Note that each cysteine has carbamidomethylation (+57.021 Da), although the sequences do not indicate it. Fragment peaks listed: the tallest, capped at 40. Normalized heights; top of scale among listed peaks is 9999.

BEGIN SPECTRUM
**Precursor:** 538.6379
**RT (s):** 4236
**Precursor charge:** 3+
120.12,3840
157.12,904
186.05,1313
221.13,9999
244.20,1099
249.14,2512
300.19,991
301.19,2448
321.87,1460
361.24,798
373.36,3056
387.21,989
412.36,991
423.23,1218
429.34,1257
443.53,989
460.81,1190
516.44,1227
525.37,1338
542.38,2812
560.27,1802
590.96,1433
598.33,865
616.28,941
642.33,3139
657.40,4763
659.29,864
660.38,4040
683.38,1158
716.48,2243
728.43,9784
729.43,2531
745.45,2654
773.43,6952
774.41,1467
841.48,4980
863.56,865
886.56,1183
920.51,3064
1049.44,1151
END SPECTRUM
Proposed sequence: FGRPTTILADLQGPK
ID confidence: 0.99
Modifications: none; Chemical formula: C73H120N20O21; Backbone bonds with an ion: 9 of 14; Observed mass: 1612.892 Da
Fragment assignments: imm F (120.12), y2+ (244.20), y3+ (301.19), b3+ (361.24), b7++ (387.21), y8-H2O++ or y4-NH3+ (412.36), y4+ (429.34), y5-NH3+ (525.37), y5+ (542.38), b6-H2O+ (642.33), y6+ (657.40), b6+ (660.38), y7+ (728.43), y7+ isotope (729.43), b7+ (773.43), b7+ isotope (774.41), y8+ (841.48), b8+ (886.56)

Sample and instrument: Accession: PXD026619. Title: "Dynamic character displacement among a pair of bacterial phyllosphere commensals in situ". Species listed for the study: Rhizobium sp. Leaf68 and Sphingomonas sp. Leaf257. Cell pellets lysed in urea with sonication, reduced, alkylated, trypsin digested, C18 desalted; analysed by nanoUPLC on Orbitrap Fusion Tribrid, 3% ACN/0.1% FA resolubilization. Digestion of the proteins employed trypsin. Spectra were acquired by HCD fragmentation; the instrument was Orbitrap Fusion. Fragment masses are of low resolution, good to about 0.5 m/z.